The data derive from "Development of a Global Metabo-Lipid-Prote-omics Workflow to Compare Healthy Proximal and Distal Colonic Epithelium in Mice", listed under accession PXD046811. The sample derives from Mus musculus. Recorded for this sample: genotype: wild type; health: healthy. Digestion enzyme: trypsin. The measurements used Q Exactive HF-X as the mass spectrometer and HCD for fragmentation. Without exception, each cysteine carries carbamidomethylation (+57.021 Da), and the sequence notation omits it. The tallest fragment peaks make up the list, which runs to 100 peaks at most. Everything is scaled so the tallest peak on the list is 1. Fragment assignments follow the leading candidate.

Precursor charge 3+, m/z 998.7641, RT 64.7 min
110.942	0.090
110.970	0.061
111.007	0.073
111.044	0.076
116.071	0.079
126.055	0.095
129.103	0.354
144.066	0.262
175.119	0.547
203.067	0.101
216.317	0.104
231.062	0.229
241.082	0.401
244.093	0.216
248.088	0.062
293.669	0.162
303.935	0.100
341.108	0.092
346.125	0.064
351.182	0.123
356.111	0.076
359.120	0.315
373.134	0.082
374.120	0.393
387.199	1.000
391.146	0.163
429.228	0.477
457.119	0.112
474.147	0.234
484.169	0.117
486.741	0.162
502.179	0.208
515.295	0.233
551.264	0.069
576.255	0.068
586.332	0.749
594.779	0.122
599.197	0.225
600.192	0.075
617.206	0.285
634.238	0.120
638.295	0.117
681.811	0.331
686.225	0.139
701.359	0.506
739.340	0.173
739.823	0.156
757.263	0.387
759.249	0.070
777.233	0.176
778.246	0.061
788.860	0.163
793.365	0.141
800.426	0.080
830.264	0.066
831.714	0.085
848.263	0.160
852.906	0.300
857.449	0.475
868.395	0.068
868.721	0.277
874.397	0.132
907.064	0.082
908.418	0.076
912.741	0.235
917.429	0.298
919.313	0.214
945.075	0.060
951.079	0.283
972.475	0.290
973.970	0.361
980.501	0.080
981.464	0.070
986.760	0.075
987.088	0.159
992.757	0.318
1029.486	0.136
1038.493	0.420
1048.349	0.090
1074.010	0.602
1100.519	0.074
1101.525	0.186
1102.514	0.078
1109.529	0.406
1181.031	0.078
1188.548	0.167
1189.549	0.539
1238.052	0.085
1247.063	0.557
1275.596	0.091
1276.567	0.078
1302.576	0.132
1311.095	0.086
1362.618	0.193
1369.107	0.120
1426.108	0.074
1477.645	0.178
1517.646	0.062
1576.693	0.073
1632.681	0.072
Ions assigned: 387.20 (y3), 586.33 (y5), 1074.01 (y20++), 1247.06 (y23++), 175.12 (y1), 1189.55 (y22++), 701.36 (y6), 429.23 (y8++), 857.45 (y8), 1038.49 (y19++), 1109.53 (y21++), 241.08 (b2-H2O), 374.12 (b3), 973.97 (y18++), 681.81 (y13++), 992.76 (precursor-H2O+++), 359.12 (int. DDQ), 852.91 (y16++), 917.43 (y17++), 972.48 (y9), 617.21 (b5), 951.08 (y26+++), 144.07 (b1), 912.74 (y25+++), 474.15 (int. DDQD), 515.30 (y4), 231.06 (int. DD), 599.20 (b5-H2O), 244.09 (int. DQ), 919.31 (b8), 502.18 (b4), 1362.62 (y13), 1101.53 (y10), 1477.65 (y14), 777.23 (b6), 1188.55 (y11), 788.86 (y15++), 391.15 (int. SSSE), 293.67 (y5++), 486.74 (y9++), 1029.49 (y19-H2O++), 874.40 (y24+++), 1302.58 (y24-NH3++), 351.18 (y6++), 594.78 (y11++), 638.30 (y12++), 484.17 (b4-H2O), 203.07 (int. DS), 1048.35 (b9), 1311.10 (y24++), 1238.05 (y23-H2O++), 800.43 (y7), 116.07 (a1), 1181.03 (y22-NH3++), 356.11 (b3-H2O), 908.42 (y17-H2O++), 1426.11 (y26++), 1100.52 (y21-H2O++), 1632.68 (b14), 551.26 (y10++), 830.26 (b7-H2O), 346.13 (a3), 1517.65 (b13)
First choice: (+42.01)-TDDQDCAAELEKVDSSSEDGVDAKPDR
Assignment confidence: 99%
Lower-ranked matches: -
Modified residues: acetylation on the N-terminus | Molecular formula: C118H188N34O55S | Calculated monoisotopic mass: 2993.2680 Da | Mass error: +0.8 ppm | Explained intensity: 79% | Cleavages seen: 25 of 26 | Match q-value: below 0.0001 | Precursor neutral mass: 2993.270 Da